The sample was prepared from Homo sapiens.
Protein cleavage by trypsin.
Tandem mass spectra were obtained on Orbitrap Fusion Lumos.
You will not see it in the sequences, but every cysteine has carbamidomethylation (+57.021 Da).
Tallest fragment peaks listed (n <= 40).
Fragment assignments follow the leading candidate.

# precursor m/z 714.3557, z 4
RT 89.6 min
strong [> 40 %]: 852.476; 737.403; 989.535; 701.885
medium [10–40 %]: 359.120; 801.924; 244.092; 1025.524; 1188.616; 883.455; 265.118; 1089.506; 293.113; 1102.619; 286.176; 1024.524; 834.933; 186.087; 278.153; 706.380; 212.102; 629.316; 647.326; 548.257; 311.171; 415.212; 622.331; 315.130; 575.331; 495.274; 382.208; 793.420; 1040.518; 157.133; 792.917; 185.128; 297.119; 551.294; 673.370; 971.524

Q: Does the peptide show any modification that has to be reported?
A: Modifications to report: none.

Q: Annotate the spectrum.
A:
* 278.15 = y2 +MK
* 415.21 = y3 +H
* 852.48 = y7
* 989.54 = y8 +H
* 495.27 = y8(2+)
* 1102.62 = y9 +I
* 673.37 = y12(2+) +GSV
* 701.89 = y13(2+) +G
* 737.40 = y14(2+) +A
* 801.92 = y15(2+) +E
* 883.46 = y16(2+) +Y
* 1040.52 = y19(2+) +GQE
* 185.13 = b2 +LA
* 286.18 = b3 +T
* 548.26 = b5 +MM
* 647.33 = b6 +V
* 1089.51 = b10
* 792.92 = y15-18(2+)
* 629.32 = b6-18
* 157.13 = a2
* 186.09 = internal QG
* 265.12 = internal EY-28
* 293.11 = internal EY
* 297.12 = internal GQE-18
* 315.13 = internal GQE
* 575.33 = internal PLNLH
* 793.42 = y15-18(2+) 13C

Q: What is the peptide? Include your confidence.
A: LATMMVQGQEYEAGGSVIHPLNLHMK
Probability correct: 99%
Runners-up: none

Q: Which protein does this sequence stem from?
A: Prenylcysteine oxidase 1 (PCYOX1, Q9UHG3), residues 75 to 100.

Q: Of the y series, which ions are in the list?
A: y2, y3, y7, y8, y9, y12, y13, y14, y15, y16 and y19.

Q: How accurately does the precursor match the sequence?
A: We calculate m/z 714.3567, so the error is -1.4 ppm.